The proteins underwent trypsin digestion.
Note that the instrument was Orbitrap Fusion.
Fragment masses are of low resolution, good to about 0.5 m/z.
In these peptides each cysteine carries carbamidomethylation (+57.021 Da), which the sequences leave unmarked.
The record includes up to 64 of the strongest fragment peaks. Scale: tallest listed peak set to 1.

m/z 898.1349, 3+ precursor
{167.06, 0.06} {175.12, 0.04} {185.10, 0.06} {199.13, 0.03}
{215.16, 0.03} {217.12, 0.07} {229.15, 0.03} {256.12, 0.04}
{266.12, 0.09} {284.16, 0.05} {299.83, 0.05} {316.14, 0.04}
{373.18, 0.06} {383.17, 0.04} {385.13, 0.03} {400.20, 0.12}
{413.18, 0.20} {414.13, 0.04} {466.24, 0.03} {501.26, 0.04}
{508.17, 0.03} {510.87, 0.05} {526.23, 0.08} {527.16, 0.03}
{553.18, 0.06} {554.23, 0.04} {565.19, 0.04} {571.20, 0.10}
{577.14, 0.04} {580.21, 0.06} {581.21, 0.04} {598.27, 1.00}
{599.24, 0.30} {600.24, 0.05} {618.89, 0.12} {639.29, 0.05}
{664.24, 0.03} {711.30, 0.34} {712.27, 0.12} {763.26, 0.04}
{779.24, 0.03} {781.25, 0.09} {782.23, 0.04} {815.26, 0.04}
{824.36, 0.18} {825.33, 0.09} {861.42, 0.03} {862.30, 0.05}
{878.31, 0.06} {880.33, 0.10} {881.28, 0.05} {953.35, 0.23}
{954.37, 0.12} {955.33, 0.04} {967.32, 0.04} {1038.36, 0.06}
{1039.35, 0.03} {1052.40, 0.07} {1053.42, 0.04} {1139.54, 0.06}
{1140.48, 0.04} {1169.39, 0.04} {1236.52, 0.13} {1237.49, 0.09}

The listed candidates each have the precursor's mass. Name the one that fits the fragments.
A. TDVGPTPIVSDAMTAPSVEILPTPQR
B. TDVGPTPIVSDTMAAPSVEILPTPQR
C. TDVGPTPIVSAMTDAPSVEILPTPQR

Option C.

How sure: 0.99
Identified fragments: 598.27 = y5; 711.30 = y6; 599.24 = y5 M+1; 953.35 = y8; 413.18 = y7 2+; 824.36 = y7; 1236.52 = y11; 712.27 = y6 M+1; 954.37 = y8 M+1; 618.89 = y11 2+; 400.20 = y3; 880.33 = b9; 571.20 = b6; 1237.49 = y11 M+1; 781.25 = b8; 825.33 = y7 M+1; 217.12 = b2; 1139.54 = y10; 553.18 = b6-H2O; 373.18 = b4; 580.21 = y5-H2O; 1038.36 = b11; 881.28 = b9 M+1; 1140.48 = y10 M+1; 501.26 = y4; 383.17 = y3-NH3; 175.12 = y1; 967.32 = b10; 1169.39 = b12; 763.26 = b8-H2O; 316.14 = b3; 782.23 = b8 M+1; 1039.35 = b11 M+1